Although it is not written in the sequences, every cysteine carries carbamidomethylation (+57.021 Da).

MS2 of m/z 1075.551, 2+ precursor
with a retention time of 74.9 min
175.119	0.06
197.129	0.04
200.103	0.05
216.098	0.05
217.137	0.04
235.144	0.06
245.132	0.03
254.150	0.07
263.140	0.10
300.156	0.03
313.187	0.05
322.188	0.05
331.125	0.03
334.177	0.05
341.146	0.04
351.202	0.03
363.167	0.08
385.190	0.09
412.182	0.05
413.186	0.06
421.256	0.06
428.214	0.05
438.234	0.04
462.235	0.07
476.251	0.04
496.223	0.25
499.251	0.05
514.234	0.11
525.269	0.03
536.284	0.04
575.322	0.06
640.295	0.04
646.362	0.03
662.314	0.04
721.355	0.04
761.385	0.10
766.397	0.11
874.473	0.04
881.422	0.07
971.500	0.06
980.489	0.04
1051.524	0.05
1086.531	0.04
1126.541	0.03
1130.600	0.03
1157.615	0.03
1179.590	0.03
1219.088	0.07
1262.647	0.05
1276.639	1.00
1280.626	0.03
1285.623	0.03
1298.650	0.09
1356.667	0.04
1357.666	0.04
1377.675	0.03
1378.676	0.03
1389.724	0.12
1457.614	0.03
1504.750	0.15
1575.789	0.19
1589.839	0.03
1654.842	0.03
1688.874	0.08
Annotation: 175.119 [y1], 322.188 [y2], 421.256 [y3], 536.284 [y4], 766.397 [y6], 881.422 [y7], 980.489 [y8], 1051.524 [y9], 1179.590 [y10], 1276.639 [y11], 1389.724 [y12], 1504.750 [y13], 1575.789 [y14], 1688.874 [y15], 263.140 [b2], 334.177 [b3], 462.235 [b4], 575.322 [b5], 646.362 [b6], 761.385 [b7], 874.473 [b8], 245.132 [b2-H2O], 235.144 [a2], 200.103 [internal-AQ], 300.156 [internal-LAD], 313.187 [internal-AQL], 363.167 [internal-YAQ], 428.214 [internal-QLAD], 476.251 [internal-YAQL]
Leading candidate: VYAQLADIPQAVDMVDVFR
Confidence: very strong, 99%
PTMs: none; Share of listed intensity explained: 62%; Cleavages seen: 16 of 18; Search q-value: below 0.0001; Source protein: CoA-binding protein (GPY51_00210, A0A6L9JLS7); Measured neutral mass: 2149.087 Da

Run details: Biological source: Photorhabdus laumondii. Proteolysis was carried out with trypsin. Run on Q Exactive.